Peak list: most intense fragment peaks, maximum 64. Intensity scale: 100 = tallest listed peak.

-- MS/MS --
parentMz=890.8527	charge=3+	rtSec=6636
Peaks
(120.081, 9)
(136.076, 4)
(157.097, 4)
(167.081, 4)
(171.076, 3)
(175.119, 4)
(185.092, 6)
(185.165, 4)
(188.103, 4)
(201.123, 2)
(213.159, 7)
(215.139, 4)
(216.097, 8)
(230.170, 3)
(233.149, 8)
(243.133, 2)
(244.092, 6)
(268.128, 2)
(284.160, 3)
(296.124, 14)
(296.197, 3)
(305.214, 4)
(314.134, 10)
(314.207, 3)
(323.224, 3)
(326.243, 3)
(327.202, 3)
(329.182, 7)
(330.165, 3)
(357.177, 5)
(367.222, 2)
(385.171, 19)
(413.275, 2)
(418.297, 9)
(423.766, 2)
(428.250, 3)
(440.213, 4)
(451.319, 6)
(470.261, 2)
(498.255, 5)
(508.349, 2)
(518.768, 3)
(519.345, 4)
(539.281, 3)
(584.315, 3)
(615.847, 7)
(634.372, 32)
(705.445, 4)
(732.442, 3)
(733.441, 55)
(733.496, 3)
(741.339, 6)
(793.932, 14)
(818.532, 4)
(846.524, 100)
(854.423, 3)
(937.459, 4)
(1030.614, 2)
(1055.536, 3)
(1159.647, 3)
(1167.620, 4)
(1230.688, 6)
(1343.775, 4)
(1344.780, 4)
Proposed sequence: [TMTpro]-ITDVIPSEAINELTVLVLVNTI (probable, 90%)
Formula: C115[13C]7H209N25[15N]2O38
Theoretical neutral mass: 2669.5427 Da
Backbone bonds with an ion: 10 of 21
Organism: Homo sapiens
Termini: one end was not made by the enzyme
Residues whose order the peaks leave open: P6-S7, N11-N20, T21-I22
Assignments: 157.10 -> int PS-CO, 167.08 -> int PS-H2O, 185.09 -> int PS, 185.17 -> int VI-CO, 188.10 -> int NT-CO, 201.12 -> int TV, 213.16 -> int VI, 215.14 -> y2-H2O, 216.10 -> int NT, 233.15 -> y2, 243.13 -> int EL, 244.09 -> int NE, 296.12 -> int PSE-H2O, 296.20 -> int LTV-H2O, 305.21 -> intact tag, 314.13 -> int PSE, 314.21 -> int LTV, 326.24 -> int LVL, 327.20 -> int LVN, 329.18 -> y3-H2O, 330.17 -> y3-NH3, 357.18 -> int INE, 385.17 -> int PSEA, 413.28 -> int TVLV, 418.30 -> b1, 428.25 -> y4-H2O, 470.26 -> int INEL, 498.26 -> int PSEAI, 519.35 -> b2, 634.37 -> b3, 705.45 -> a4, 733.44 -> b4, 818.53 -> a5, 846.52 -> b5, 1030.61 -> b7, 1159.65 -> b8, 1230.69 -> b9, 1343.78 -> b10, 1344.78 -> b10 isotope

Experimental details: Species of origin: Homo sapiens. The protease here was trypsin. Acquisition details: instrument Orbitrap Exploris 480, fragmentation HCD.